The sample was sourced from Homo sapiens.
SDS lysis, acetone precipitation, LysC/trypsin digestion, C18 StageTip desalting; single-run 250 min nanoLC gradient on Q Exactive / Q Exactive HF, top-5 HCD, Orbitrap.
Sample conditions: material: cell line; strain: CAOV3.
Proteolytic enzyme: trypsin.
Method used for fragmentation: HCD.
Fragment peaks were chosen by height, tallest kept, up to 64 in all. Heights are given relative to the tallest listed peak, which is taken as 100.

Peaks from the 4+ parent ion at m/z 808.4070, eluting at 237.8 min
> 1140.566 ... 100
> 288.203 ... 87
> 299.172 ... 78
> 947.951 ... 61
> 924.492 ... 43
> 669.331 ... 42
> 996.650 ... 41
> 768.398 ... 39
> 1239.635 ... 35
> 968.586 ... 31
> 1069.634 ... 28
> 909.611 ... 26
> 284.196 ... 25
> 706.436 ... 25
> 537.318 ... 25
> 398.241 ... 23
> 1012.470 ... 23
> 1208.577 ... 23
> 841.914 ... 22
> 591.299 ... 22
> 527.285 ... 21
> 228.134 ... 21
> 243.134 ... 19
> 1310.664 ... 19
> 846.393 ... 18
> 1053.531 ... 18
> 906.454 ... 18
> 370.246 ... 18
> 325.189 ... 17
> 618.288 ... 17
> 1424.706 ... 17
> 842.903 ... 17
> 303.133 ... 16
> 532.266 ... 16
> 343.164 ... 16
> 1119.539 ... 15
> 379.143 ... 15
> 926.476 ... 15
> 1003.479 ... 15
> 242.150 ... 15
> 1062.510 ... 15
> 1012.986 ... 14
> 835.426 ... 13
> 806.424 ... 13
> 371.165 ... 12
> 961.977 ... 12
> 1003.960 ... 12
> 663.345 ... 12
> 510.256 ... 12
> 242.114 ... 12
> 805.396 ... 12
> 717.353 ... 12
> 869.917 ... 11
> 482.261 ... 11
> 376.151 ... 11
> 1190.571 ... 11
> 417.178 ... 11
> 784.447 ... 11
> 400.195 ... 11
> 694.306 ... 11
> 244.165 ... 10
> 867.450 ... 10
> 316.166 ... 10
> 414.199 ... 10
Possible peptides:
  LVAFC(cam)PFASSQVALENANAVSEGVVHEDLR isolated at M+1 - 90%
Modifications: carbamidomethylation on C5; Monoisotopic mass: 3228.5874 Da; Share of listed intensity explained: 55%; Organism: Homo sapiens; Neutral mass: 3229.599 Da (M+1 peak)
Peak assignments:
288.203 y2
532.266 y4
669.331 y5
768.398 y6
924.492 y8
1053.531 y9
1140.566 y10
1239.635 y11
1310.664 y12
1424.706 y13
805.396 y15^2
869.917 y16^2
926.476 y17^2
961.977 y18^2
717.353 y20^3
284.196 b3
591.299 b5
835.426 b7
906.454 b8
1208.577 b11
1062.510 b10-H2O
1190.571 b11-H2O
228.134 QV internal
243.134 LE internal
299.172 QVA internal
316.166 PFA internal
371.165 NANA internal
379.143 AFC(cam) internal
618.288 PFASSQ internal